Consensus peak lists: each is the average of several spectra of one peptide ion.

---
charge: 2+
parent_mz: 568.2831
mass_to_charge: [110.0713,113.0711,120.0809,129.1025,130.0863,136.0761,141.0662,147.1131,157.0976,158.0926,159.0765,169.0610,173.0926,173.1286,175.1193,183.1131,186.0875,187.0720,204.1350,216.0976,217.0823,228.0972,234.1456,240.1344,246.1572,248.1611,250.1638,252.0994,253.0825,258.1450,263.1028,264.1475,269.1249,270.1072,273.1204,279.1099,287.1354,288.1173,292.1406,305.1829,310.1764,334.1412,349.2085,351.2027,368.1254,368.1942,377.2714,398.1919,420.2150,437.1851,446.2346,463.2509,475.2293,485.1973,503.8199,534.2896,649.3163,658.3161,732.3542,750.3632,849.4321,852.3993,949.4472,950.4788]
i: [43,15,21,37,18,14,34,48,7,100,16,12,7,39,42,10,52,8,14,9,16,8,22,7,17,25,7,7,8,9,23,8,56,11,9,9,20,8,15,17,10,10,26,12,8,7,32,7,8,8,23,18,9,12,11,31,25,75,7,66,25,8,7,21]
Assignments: 129.1025 [y1-H2O+], 130.0863 [y1-NH3+], 147.1131 [y1+], 158.0926 [a2+], 159.0765 [int. DA-CO], 169.0610 [b2-NH3+], 173.0926 [int. AT], 186.0875 [b2+], 187.0720 [int. DA], 216.0976 [int. NT], 217.0823 [int. TD], 248.1611 [y2+], 269.1249 [b3-H2O+], 270.1072 [b3-NH3+], 287.1354 [b3+], 288.1173 [int. TDA], 349.2085 [y3+], 368.1942 [b4-H2O+], 463.2509 [y4+], 534.2896 [y5+], 649.3163 [y6+], 732.3542 [y7-H2O+], 750.3632 [y7+], 849.4321 [y8+], 950.4788 [y9+]
Candidate peptides:
* NATVTDANTTK: very high, 99%
Mods: none | Elemental formula: C45H78N14O20 | Protein match: Flagellin (fliC, P04949) | Order taken from the database: N1-A2

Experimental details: The sample was obtained from Escherichia coli. Method used for fragmentation: HCD.